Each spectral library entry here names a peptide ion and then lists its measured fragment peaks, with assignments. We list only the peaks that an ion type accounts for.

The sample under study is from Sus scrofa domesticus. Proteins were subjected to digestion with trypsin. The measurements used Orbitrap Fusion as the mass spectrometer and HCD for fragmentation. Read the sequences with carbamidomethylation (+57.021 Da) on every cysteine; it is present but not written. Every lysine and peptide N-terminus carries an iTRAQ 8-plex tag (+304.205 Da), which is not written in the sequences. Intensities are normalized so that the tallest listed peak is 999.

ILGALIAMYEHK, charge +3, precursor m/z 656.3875
110.071 361 Imm-H
136.076 518 Imm-Y
242.150 161 LGA internal
294.691 340 y2++
305.208 370 whole tag
390.296 195 a1
418.292 999 b1
451.314 931 y1
531.376 199 b2
631.444 142 a4
659.431 814 b4
699.406 136 y3-H2O
717.414 162 y3
744.525 102 a5
772.518 931 b5
880.476 225 y4
885.602 244 b6
956.642 325 b7
1011.514 126 y5
1082.558 177 y6
Estimated probability: 99%

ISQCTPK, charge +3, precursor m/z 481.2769
133.043 198 Imm-C(cam)
274.687 325 y2++
390.297 150 a1
418.292 999 b1
451.314 654 y1
487.314 362 b2-H2O
505.325 286 b2
548.367 825 y2
605.388 61 a3
615.373 108 b3-H2O
633.384 200 b3
765.420 51 a4
793.413 45 b4
Estimated probability: 99%

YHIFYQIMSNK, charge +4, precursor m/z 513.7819
110.072 196 Imm-H
136.076 296 Imm-Y
233.165 41 IF-CO internal
251.147 32 HI internal
261.160 49 IF internal
283.145 142 FY-CO internal
292.129 95 YQ internal
303.169 999 b2++
311.140 74 FY internal
359.711 948 b3++
433.246 895 b4++
440.276 74 a1
451.314 411 y1
468.272 503 b1
548.325 50 y2-NH3
565.365 129 y2
577.337 123 a2
578.807 297 b6++
605.331 745 b2
635.363 60 y3-NH3
652.389 360 y3
690.423 63 a3
718.415 276 b3
783.430 62 y4
865.483 162 b4
1028.550 89 b5
1156.608 52 b6
Estimated probability: 99%

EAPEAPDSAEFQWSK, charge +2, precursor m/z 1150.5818
159.091 52 Imm-W
169.097 42 AP internal
276.134 42 FQ internal
298.141 86 APE internal
406.258 140 a1
434.251 999 b1
451.314 310 y1
477.292 151 a2
500.197 80 PDSAE internal
505.287 661 b2
538.345 218 y2
703.393 79 a4
724.427 151 y3
731.386 277 b4
774.423 89 a5
802.421 269 b5
835.449 54 y4-NH3
852.487 57 y4
999.555 90 y5
1014.494 102 b7
1128.610 51 y6
1172.591 39 b9
1286.667 73 y8
1301.609 59 b10
1498.757 87 y10
1569.788 43 y11
Estimated probability: 99%